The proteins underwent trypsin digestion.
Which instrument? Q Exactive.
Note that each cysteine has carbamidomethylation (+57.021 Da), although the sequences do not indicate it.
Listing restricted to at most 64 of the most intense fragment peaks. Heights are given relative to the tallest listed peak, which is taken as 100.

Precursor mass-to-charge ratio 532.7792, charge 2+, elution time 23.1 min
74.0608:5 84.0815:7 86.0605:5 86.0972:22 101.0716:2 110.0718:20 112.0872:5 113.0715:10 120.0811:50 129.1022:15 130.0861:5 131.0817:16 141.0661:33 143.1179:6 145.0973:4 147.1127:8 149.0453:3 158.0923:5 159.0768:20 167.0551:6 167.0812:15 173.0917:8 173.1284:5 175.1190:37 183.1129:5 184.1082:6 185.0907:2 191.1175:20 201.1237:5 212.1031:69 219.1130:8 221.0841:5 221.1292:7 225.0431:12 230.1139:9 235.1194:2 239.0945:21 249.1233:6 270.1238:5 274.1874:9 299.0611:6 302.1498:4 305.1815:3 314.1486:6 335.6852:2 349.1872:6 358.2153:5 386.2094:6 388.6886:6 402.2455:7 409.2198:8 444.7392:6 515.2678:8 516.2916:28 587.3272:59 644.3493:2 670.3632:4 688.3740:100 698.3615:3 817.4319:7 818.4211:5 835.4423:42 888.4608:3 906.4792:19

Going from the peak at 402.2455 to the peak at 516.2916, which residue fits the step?
It works out to 114.0461, which fits asparagine (N) (residue mass 114.0429).

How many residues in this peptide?
Residue count: 10.

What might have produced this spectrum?
GTAFTANQVR
Probability correct: 99%

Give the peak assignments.
imm. T 74.06
imm. Q 101.07
imm. R-NH3 112.09
imm. F 120.08
a(2) 131.08
b(2)-H2O 141.07
TA-CO internal 145.10
y(1)-NH3 158.09
b(2) 159.08
TA internal 173.09
y(1) 175.12
AF-CO internal 191.12
b(3)-H2O 212.10
AF internal 219.11
FT-CO internal 221.13
b(3) 230.11
FT internal 249.12
y(2) 274.19
ANQ internal 314.15
y(6)-H2O^2 335.69
y(3) 402.25
y(7)-H2O^2 409.22
y(8)-H2O^2 444.74
y(4) 516.29
y(5) 587.33
y(6)-H2O 670.36
y(6) 688.37
y(7)-H2O 817.43
y(7)-NH3 818.42
y(7) 835.44
y(8)-H2O 888.46
y(8) 906.48